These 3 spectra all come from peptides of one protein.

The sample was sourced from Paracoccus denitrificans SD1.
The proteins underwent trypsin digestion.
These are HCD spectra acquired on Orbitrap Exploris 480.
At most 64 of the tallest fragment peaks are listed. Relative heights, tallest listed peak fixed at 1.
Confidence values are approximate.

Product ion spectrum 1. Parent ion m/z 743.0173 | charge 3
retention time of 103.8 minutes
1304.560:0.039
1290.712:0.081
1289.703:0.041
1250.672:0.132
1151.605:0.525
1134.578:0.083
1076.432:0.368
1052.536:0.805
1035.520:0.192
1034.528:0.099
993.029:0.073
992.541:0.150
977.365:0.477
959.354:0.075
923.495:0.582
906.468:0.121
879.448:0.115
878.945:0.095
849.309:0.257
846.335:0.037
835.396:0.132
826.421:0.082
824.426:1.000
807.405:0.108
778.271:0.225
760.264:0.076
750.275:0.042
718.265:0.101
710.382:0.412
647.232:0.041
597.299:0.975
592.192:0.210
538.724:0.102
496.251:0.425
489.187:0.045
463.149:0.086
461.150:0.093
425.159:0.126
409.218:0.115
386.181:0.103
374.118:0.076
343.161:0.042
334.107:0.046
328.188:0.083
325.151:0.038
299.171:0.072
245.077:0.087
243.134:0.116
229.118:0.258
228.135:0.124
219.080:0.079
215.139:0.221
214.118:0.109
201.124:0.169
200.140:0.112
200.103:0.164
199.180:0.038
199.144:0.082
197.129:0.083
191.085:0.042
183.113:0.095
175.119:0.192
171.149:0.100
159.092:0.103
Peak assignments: imm. W at 159.092; internal-VV-CO at 171.149; y1 at 175.119; a2 at 191.085; internal-LT-H2O at 197.129; internal-VV at 199.144; internal-AQ at 200.103; internal-QV-CO at 200.140; internal-VE-CO at 201.124; internal-VN at 214.118; internal-LT at 215.139; b2 at 219.080; internal-QV at 228.135; internal-VE at 229.118; internal-DE at 245.077; internal-AQV at 299.171; internal-EVN-H2O at 325.151; internal-VVE at 328.188; b3 at 334.107; internal-EVN at 343.161; internal-DEE at 374.118; internal-WAQ at 386.181; y3 at 409.218; internal-SDEE at 461.150; b4 at 463.149; y4 at 496.251; b5 at 592.192; y5 at 597.299; y6 at 710.382; a6 at 750.275; b6-H2O at 760.264; b6 at 778.271; y7-NH3 at 807.405; y7 at 824.426; b7 at 849.309; y8-NH3 at 906.468; y8 at 923.495; b8-H2O at 959.354; b8 at 977.365; y9-H2O at 1034.528; y9 at 1052.536; b9 at 1076.432; y10-NH3 at 1134.578; y10 at 1151.605; y11 at 1250.672
Leading candidate: MSDEEWAQVVEVNLTSSFR
Assignment confidence: 0.99

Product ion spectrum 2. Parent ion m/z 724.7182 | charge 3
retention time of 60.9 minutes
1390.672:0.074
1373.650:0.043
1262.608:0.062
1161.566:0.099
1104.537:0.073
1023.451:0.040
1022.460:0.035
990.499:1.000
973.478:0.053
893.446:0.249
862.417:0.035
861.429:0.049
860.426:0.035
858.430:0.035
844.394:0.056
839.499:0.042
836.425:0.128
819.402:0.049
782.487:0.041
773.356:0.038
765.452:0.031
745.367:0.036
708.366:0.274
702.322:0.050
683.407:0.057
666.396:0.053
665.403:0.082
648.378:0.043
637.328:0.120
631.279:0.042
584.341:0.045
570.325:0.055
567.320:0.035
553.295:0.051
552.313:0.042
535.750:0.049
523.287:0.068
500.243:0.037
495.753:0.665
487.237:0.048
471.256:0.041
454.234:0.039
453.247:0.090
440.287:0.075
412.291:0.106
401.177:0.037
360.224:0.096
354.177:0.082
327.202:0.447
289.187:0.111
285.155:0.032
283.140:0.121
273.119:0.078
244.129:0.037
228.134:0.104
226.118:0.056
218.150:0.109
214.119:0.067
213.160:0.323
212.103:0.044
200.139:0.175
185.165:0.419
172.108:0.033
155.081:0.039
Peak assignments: internal-PG at 155.081; a2 at 185.165; y2-H2O at 200.139; internal-NP at 212.103; b2 at 213.160; internal-VN at 214.119; y2 at 218.150; internal-GSV-H2O at 226.118; internal-NI at 228.134; internal-GSV at 244.129; internal-TGN at 273.119; internal-PGQ at 283.140; internal-NIG at 285.155; y3 at 289.187; b3 at 327.202; internal-PGQA at 354.177; y4 at 360.224; a4 at 412.291; b4 at 440.287; y10-NH3 2+ at 487.237; y10 2+ at 495.753; y5 at 523.287; b6 at 584.341; internal-PGQANY at 631.279; y6 at 637.328; b7-H2O at 665.403; b7 at 683.407; y7 at 708.366; y16 2+ at 745.367; b8-NH3 at 765.452; y8-NH3 at 819.402; y8 at 836.425; b9 at 839.499; y9 at 893.446; y10-NH3 at 973.478; y10 at 990.499; y11 at 1104.537; y12 at 1161.566; y13 at 1262.608; y15-NH3 at 1373.650; y15 at 1390.672
Leading candidate: IVNIGSVVGATGNPGQANYAAAK
Assignment confidence: 0.99

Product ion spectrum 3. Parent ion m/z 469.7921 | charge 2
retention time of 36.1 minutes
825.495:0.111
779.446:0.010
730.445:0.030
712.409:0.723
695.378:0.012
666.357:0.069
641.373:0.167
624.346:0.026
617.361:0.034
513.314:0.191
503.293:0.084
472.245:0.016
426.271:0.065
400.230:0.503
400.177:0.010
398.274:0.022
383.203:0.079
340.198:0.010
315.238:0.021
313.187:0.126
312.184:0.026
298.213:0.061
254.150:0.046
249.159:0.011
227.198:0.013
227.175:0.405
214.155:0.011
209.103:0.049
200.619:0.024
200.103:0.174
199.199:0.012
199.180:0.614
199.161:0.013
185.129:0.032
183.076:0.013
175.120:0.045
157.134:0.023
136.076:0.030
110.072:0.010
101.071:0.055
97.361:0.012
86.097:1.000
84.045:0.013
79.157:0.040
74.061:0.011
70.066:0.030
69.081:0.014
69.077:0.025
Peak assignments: imm. P at 70.066; imm. Q-NH3 at 84.045; imm. L/I at 86.097; imm. Q at 101.071; internal-LA-CO at 157.134; y1 at 175.120; internal-LA at 185.129; a2 at 199.180; internal-AQ at 200.103; y4 2+ at 200.619; b2 at 227.175; b3 at 298.213; internal-LAQ at 313.187; y4-NH3 at 383.203; a4 at 398.274; y4 at 400.230; b4 at 426.271; y5 at 513.314; y6-NH3 at 624.346; y6 at 641.373; y7-NH3 at 695.378; y7 at 712.409; y8 at 825.495
Leading candidate: ILAQIPAGR
Assignment confidence: 0.99

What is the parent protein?
3-oxoacyl-[acyl-carrier-protein] reductase (Pden_1769, A1B2X2).

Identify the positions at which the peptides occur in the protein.
MSDEEWAQVVEVNLTSSFR (99-117), IVNIGSVVGATGNPGQANYAAAK (134-156), ILAQIPAGR (201-209).

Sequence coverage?
They account for 51 of the protein's 245 residues (21%).